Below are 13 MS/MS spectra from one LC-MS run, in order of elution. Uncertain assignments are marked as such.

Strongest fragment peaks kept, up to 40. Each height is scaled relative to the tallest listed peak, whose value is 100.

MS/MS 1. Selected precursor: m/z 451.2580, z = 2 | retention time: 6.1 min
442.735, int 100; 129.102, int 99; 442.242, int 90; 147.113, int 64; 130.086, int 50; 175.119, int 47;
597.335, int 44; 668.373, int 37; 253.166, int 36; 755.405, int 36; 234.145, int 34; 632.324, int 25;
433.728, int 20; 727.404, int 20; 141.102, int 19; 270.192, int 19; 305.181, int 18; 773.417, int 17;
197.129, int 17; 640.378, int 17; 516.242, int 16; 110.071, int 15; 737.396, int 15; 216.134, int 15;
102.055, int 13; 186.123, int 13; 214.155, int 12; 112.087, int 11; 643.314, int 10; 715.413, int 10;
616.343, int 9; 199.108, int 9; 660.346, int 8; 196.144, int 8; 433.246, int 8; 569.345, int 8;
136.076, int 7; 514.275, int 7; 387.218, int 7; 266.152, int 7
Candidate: LRPTEASK
Confidence: 0.80
Precursor neutral mass: 900.501 Da
Peak identities: y1 = 147.113, y2 = 234.145, y3 = 305.181, y6 = 632.324, b2 = 270.192, b5 = 597.335, b6 = 668.373, b7 = 755.405, y1-H2O = 129.102, y1-NH3 = 130.086, y2-H2O = 216.134, b2-NH3 = 253.166, b7-H2O = 737.396, a6 = 640.378, a7 = 727.404, Imm-E = 102.055, Imm-R-NH3 = 112.087

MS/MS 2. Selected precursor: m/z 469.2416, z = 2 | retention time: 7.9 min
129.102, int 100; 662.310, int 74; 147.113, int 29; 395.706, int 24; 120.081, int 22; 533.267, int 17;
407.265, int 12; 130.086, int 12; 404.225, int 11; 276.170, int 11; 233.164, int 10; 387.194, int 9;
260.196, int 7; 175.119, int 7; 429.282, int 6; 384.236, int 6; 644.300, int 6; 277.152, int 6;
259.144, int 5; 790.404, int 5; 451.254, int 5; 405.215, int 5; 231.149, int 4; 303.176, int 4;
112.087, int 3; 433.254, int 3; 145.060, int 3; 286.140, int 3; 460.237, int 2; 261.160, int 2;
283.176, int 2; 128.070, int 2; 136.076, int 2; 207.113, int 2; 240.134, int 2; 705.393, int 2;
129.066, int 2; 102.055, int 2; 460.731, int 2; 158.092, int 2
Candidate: FKEETGAR
Confidence: 0.98
Mass error: +2.3 ppm
Precursor neutral mass: 936.469 Da
Order not shown by the fragments: G6-A7
Peak identities: y1 = 175.119, y3 = 303.176, y4 = 404.225, y5 = 533.267, y6 = 662.310, y7 = 790.404, y7++ = 395.706, b2 = 276.170, b3 = 405.215, y1-NH3 = 158.092, y4-NH3 = 387.194, y6-H2O = 644.300, b2-NH3 = 259.144, precursor-H2O++ = 460.237, precursor-NH3++ = 460.731, int(GA) = 129.066, Imm-E = 102.055, Imm-R-NH3 = 112.087, Imm-F = 120.081

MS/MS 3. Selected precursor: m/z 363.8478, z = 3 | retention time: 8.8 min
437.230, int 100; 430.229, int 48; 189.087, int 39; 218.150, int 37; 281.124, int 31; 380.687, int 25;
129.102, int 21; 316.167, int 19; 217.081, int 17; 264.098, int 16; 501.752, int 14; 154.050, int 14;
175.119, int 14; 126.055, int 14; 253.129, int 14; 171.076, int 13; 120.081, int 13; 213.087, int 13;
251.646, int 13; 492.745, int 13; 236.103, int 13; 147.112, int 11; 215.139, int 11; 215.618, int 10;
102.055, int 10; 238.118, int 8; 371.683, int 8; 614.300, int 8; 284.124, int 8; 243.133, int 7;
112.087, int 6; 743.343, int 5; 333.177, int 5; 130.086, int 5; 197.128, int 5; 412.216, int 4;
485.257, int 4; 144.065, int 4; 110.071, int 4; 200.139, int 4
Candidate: SELEEGNRR
Confidence: 0.99
Mass error: +0.5 ppm
Precursor neutral mass: 1088.522 Da
Order not shown by the fragments: G6-R8
Peak identities: y1 = 175.119, y4++ = 251.646, y5++ = 316.167, y6++ = 380.687, y7++ = 437.230, y8++ = 501.752, b2 = 217.081, y4-NH3 = 485.257, y4-NH3++ = 243.133, y5-NH3 = 614.300, y6-NH3 = 743.343, y6-H2O++ = 371.683, y8-H2O++ = 492.745, a2 = 189.087, Imm-E = 102.055, Imm-R-NH3 = 112.087

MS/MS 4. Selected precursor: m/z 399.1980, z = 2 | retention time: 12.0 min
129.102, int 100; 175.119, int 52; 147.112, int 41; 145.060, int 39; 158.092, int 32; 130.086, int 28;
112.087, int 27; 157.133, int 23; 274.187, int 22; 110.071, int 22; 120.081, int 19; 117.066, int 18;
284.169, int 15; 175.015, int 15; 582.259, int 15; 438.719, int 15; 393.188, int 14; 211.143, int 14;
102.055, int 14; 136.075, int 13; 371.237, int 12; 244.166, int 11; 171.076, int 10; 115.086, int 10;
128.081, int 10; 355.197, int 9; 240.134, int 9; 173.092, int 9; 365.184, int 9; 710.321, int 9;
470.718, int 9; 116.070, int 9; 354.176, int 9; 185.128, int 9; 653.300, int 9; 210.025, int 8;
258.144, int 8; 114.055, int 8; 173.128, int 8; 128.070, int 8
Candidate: not identified
Precursor neutral mass: 796.381 Da

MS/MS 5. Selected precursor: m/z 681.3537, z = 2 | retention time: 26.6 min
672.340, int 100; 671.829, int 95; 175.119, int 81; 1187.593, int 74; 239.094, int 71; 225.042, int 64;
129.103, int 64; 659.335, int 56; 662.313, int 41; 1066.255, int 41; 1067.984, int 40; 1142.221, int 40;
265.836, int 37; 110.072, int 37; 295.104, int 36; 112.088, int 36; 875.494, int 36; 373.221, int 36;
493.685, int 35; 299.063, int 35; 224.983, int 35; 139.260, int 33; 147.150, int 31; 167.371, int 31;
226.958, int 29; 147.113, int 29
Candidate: no confident match
Precursor neutral mass: 1360.693 Da

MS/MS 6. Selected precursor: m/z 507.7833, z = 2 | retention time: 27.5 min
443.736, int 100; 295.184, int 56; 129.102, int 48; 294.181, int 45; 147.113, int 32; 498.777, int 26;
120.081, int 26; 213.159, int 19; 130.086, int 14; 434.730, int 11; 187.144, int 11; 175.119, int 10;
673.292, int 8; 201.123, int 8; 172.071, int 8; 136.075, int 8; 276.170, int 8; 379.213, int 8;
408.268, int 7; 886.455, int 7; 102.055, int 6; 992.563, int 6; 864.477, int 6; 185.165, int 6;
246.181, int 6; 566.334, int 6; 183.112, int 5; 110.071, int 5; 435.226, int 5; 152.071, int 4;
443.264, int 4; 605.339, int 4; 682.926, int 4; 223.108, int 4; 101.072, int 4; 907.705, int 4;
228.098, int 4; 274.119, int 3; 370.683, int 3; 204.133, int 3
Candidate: no peptide assigned
Precursor neutral mass: 1013.552 Da

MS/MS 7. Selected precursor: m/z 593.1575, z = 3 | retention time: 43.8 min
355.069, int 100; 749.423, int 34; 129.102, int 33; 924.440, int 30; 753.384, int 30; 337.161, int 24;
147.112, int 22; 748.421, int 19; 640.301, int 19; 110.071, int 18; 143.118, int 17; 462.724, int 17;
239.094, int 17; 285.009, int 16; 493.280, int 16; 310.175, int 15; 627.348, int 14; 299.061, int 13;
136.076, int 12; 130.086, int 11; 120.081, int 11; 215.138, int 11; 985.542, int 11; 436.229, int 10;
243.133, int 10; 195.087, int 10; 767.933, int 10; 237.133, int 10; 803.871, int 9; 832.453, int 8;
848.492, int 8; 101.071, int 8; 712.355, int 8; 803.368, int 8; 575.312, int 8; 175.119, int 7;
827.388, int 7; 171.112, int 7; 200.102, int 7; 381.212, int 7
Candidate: no reliable match
Precursor neutral mass: 1776.451 Da

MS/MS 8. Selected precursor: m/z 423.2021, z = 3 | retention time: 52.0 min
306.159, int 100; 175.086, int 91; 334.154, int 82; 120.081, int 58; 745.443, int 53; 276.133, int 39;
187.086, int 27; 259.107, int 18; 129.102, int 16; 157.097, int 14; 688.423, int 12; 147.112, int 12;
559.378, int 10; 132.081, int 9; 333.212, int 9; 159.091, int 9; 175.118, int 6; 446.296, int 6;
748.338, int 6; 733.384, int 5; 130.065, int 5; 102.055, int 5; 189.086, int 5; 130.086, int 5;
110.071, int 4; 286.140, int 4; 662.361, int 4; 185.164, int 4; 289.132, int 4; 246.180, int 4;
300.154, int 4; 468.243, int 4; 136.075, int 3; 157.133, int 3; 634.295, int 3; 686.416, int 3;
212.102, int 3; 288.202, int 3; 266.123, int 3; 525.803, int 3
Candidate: none found
Precursor neutral mass: 1266.584 Da
Some peaks fit a peptide that may have been co-isolated: VGELLSVK, 2+, precursor 422.76. Ions: y1 = 147.112, b2 = 157.097, y2 = 246.180, b3 = 286.140, y3 = 333.212, y4 = 446.296, y5 = 559.378, y6 = 688.423, y7 = 745.443

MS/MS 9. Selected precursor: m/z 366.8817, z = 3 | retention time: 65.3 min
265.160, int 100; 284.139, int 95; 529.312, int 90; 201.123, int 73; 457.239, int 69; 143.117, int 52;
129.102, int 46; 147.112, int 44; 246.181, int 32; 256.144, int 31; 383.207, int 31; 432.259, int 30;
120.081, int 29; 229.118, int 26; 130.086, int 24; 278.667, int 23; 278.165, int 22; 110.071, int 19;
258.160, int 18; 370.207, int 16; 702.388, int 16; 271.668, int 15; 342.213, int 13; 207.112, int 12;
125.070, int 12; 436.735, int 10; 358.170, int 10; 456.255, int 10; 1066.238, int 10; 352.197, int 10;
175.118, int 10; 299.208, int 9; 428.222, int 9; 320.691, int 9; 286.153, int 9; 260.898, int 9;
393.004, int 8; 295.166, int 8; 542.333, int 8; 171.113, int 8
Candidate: DKVGGLPWVK
Confidence: 0.95
Mass error: -0.1 ppm
Precursor neutral mass: 1097.623 Da
Order not shown by the fragments: D1-G5
Peak identities: y1 = 147.112, y2 = 246.181, y3 = 432.259, y4 = 529.312, y4++ = 265.160, b5 = 457.239, y1-H2O = 129.102, y1-NH3 = 130.086, y7-NH3++ = 370.207, int(KVGG) = 342.213, int(PWV) = 383.207

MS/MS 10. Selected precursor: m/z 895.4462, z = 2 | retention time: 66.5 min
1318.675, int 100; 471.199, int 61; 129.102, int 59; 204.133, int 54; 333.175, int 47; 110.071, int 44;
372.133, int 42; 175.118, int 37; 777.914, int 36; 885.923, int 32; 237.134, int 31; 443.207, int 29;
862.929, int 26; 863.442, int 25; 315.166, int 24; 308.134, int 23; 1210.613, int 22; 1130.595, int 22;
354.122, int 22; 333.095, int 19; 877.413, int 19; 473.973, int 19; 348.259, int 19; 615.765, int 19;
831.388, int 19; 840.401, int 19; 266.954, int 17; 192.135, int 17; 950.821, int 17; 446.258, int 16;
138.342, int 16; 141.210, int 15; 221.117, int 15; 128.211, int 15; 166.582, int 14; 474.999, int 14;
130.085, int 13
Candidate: no reliable match
Precursor neutral mass: 1788.878 Da

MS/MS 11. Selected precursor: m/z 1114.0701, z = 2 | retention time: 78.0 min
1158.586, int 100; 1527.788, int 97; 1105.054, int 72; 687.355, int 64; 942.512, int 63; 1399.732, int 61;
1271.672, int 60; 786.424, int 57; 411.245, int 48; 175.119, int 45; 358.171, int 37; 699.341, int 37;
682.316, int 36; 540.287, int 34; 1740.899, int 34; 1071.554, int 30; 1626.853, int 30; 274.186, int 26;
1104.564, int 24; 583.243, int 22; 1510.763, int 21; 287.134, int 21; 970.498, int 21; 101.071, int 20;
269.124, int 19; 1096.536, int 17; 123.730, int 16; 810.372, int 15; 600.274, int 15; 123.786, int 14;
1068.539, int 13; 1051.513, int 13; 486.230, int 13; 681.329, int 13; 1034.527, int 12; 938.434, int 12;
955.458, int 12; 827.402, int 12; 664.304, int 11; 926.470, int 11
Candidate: unknown
Precursor neutral mass: 2226.126 Da

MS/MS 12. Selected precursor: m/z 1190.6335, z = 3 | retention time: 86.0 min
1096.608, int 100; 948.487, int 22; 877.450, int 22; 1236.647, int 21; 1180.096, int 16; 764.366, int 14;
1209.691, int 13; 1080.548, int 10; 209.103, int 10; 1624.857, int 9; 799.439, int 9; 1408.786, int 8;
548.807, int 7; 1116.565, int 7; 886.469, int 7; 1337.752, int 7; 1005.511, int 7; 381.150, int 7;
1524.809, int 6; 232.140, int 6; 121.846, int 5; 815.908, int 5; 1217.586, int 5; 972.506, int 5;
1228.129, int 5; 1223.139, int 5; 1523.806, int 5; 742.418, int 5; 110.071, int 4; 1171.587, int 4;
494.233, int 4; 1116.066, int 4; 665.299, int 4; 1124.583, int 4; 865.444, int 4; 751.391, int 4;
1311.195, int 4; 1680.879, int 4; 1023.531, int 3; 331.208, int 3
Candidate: not identified
Precursor neutral mass: 3568.879 Da

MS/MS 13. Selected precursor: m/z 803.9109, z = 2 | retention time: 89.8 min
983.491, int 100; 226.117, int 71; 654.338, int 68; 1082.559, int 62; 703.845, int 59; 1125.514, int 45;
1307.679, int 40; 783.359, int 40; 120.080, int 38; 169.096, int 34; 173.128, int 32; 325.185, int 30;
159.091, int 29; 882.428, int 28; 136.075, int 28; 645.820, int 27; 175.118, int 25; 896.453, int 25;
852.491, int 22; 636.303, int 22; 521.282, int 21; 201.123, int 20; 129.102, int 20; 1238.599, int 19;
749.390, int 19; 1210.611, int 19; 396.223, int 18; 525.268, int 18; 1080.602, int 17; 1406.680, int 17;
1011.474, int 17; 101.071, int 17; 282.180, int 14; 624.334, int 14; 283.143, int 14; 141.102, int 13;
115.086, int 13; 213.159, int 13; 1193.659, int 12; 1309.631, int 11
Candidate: SLPALNEVGLMC[Carbamidomethyl]FR
Confidence: 0.98
Mass error: +4.1 ppm
Precursor neutral mass: 1605.807 Da
Order not shown by the fragments: S1-L2, G9-F13
Peak identities: y1 = 175.118, y6 = 783.359, y7 = 882.428, y8 = 1011.474, y9 = 1125.514, y10 = 1238.599, y11 = 1309.631, y12 = 1406.680, y12++ = 703.845, b2 = 201.123, a2 = 173.128, int(LPA) = 282.180, int(PALN) = 396.223, Imm-F = 120.080
Probably co-isolated: ADLPQVSFIDAFQR, 2+, precursor 803.91. Ions: y4 = 521.282, b5 = 525.268, b6 = 624.334, y5 = 636.303, y6 = 749.390, y7 = 896.453, y8 = 983.491, y9 = 1082.559, y10 = 1210.611

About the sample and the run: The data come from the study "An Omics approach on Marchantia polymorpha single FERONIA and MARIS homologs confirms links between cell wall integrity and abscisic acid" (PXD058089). organism=Marchantia polymorpha. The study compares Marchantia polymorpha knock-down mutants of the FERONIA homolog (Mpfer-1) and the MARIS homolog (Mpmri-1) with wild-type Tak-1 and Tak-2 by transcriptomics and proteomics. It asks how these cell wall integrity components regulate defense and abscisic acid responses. The peptides result from digestion with trypsin. Spectra were recorded on Q Exactive Plus using HCD fragmentation.